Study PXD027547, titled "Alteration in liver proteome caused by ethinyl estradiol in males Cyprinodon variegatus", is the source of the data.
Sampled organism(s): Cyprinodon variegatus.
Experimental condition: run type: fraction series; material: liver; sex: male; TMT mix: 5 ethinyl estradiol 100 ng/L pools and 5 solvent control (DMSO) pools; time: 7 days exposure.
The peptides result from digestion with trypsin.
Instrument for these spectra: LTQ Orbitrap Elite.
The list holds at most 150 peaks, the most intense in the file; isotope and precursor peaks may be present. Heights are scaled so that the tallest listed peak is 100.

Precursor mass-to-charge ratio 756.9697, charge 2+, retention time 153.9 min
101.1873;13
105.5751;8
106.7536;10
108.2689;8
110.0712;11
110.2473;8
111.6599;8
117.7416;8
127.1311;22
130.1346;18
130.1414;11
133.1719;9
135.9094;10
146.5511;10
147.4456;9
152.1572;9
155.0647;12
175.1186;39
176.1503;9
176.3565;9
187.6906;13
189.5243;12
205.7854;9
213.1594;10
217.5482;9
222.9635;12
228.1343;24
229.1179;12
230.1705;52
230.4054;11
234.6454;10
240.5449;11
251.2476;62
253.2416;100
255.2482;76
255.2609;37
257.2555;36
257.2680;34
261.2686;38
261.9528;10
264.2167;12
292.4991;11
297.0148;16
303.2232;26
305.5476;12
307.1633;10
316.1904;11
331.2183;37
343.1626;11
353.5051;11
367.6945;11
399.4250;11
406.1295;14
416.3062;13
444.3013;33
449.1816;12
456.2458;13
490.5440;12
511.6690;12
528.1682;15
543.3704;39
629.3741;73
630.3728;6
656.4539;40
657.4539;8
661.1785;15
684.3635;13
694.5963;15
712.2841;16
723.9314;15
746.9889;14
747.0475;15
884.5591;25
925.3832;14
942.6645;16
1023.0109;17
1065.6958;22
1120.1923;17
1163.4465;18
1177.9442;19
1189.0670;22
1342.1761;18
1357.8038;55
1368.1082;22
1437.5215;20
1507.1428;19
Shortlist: {"(+229.16)-TLVLLDNLNIR": "99%"}
Monoisotopic mass: 1511.9238 Da; Precursor mass error: +0.7 ppm; Share of listed intensity explained: 26%; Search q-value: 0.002; Taxon: Cyprinodon variegatus; Residues whose order the peaks leave open: L5-D6, N7-I10
Assignments:
y1 175.1186
y5 629.3741
b1 331.2183
b2 444.3013
b3 543.3704
b4 656.4539
b6 884.5591
a1 303.2232
a2 416.3062
intact tag 230.1705
tag reporter 127.1311
tag reporter 130.1346
tag reporter 130.1414
y5+i 630.3728
b4+i 657.4539